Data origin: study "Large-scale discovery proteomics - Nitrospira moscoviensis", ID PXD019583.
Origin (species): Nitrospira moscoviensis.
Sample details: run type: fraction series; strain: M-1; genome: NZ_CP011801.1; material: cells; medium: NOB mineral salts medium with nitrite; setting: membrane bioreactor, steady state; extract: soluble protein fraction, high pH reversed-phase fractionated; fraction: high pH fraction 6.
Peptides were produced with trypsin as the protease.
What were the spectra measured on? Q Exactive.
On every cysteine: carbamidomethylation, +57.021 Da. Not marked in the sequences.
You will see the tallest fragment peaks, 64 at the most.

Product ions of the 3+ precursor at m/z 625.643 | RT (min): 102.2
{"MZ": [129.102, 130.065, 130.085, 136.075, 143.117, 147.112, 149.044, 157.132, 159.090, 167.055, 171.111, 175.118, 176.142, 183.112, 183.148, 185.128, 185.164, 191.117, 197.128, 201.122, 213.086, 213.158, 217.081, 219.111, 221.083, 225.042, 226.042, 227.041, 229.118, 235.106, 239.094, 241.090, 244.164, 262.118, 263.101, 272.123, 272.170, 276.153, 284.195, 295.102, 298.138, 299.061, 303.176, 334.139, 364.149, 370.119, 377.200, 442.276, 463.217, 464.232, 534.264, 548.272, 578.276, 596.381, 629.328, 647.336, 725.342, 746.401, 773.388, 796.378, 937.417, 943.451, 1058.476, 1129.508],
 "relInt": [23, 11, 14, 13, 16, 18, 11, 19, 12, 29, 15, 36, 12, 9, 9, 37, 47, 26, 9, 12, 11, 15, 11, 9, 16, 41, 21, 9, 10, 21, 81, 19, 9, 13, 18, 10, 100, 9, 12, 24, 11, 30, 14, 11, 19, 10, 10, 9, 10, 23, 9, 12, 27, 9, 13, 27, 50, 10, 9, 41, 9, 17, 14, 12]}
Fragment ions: {"147.112": "y1 +K", "276.153": "y2 +E", "377.200": "y3 +T", "464.232": "y4 +S", "578.276": "y5 +N", "725.342": "y6 +F", "796.378": "y7 +A", "943.451": "y8 +F", "1058.476": "y9 +D", "1129.508": "y10 +A", "185.128": "b2 +LA", "284.195": "b3 +V", "647.336": "b6 +TDF", "746.401": "b7 +V", "129.102": "y1-H2O", "130.085": "y1-NH3", "463.217": "y8-H2O^2", "629.328": "b6-H2O", "157.132": "a2", "334.139": "internal-ADF", "364.149": "internal-TDF"}
Putative IDs:
1. LAVTDFVADFAFNSTEK: high
Molecular formula: C86H127N19O28
Theoretical neutral mass: 1873.9098 Da
From protein: Putative Cytochrome c biogenesis protein, ResB-like (NITMOv2_0705, A0A0K2G842)
Order not shown by the fragments: L1-A2, T4-F6